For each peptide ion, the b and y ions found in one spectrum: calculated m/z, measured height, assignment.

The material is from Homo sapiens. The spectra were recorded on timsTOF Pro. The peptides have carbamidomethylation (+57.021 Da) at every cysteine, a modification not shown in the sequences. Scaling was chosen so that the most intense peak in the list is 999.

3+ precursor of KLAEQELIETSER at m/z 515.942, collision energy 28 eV
1. 304.162 / 332 (y2)
2. 391.194 / 450 (y3)
3. 442.266 / 557 (b4)
4. 492.241 / 454 (y4)
5. 570.325 / 180 (b5)
6. 621.284 / 999 (y5)
7. 699.367 / 700 (b6)
8. 734.368 / 537 (y6)
9. 812.451 / 954 (b7)
10. 847.452 / 405 (y7)
11. 925.535 / 373 (b8)
12. 976.495 / 131 (y8)

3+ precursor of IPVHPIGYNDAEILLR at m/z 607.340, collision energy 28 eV
1. 211.144 / 536 (b2)
2. 288.203 / 331 (y2)
3. 329.208 / 752 (b6^2)
4. 401.287 / 680 (y3)
5. 447.271 / 842 (b4)
6. 496.272 / 999 (b9^2)
7. 514.371 / 620 (y4)
8. 544.324 / 313 (b5)
9. 553.785 / 915 (b10^2)
10. 553.796 / 367 (y9^2)
11. 589.304 / 734 (b11^2)
12. 643.414 / 927 (y5)
13. 653.825 / 457 (b12^2)
14. 657.408 / 403 (b6)
15. 687.375 / 439 (y12^2)
16. 714.430 / 530 (b7)
17. 714.451 / 343 (y6)
18. 766.909 / 626 (b14^2)
19. 805.438 / 470 (y14^2)
20. 829.478 / 403 (y7)
21. 853.965 / 488 (y15^2)
22. 877.493 / 235 (b8)
23. 943.521 / 415 (y8)
24. 991.536 / 271 (b9)
25. 1163.605 / 126 (y10)
26. 1177.600 / 367 (b11)
27. 1306.643 / 451 (b12)
28. 1373.742 / 500 (y12)

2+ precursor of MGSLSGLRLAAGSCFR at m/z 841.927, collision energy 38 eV
1. 276.101 / 999 (b3)
2. 626.271 / 649 (y5)
3. 646.323 / 668 (b7)
4. 986.545 / 903 (b10)
5. 1294.668 / 560 (y12)
6. 1407.753 / 350 (y13)

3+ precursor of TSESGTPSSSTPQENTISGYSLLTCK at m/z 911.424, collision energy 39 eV
1. 563.231 / 691 (b6)
2. 721.391 / 241 (y6)
3. 855.922 / 891 (y15^2)
4. 941.476 / 999 (y8)
5. 1022.427 / 932 (b11)
6. 1028.508 / 575 (y9)
7. 1164.555 / 466 (y22^2)

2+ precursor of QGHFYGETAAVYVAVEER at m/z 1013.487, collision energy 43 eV
1. 304.162 / 787 (y2)
2. 470.215 / 689 (b4)
3. 603.310 / 999 (y5)
4. 633.278 / 204 (b5)
5. 702.378 / 628 (y6)
6. 819.342 / 538 (b7)
7. 865.441 / 810 (y7)
8. 964.510 / 719 (y8)
9. 1207.632 / 212 (y11)
10. 1324.596 / 144 (b12)
11. 1393.696 / 825 (y13)

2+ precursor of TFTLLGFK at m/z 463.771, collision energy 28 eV
1. 249.123 / 999 (b2)
2. 294.181 / 425 (y2)
3. 351.203 / 557 (y3)
4. 464.287 / 421 (y4)
5. 577.371 / 340 (y5)
6. 678.419 / 659 (y6)
7. 825.487 / 497 (y7)

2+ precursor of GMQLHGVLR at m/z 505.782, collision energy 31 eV
1. 288.203 / 342 (y2)
2. 317.128 / 284 (b3)
3. 387.271 / 948 (y3)
4. 444.293 / 828 (y4)
5. 581.352 / 960 (y5)
6. 624.292 / 334 (b6)
7. 694.436 / 999 (y6)
8. 822.494 / 797 (y7)

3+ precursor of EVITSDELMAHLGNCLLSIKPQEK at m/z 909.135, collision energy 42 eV
1. 342.202 / 597 (b3)
2. 501.267 / 560 (y4)
3. 608.342 / 913 (y10^2)
4. 629.362 / 697 (y5)
5. 829.478 / 474 (y7)
6. 854.464 / 791 (y15^2)
7. 919.984 / 834 (y16^2)
8. 942.562 / 503 (y8)
9. 1098.561 / 582 (y19^2)
10. 1142.077 / 841 (y20^2)
11. 1192.601 / 999 (y21^2)
12. 1226.572 / 755 (b11)
13. 1249.143 / 712 (y22^2)
14. 1329.719 / 410 (y11)
15. 1339.656 / 474 (b12)
16. 1386.741 / 575 (y12)

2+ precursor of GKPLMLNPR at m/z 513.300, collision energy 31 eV
1. 386.215 / 316 (y3)
2. 396.261 / 179 (b4)
3. 499.299 / 344 (y4)
4. 630.339 / 976 (y5)
5. 640.385 / 514 (b6)
6. 743.423 / 999 (y6)
7. 840.476 / 792 (y7)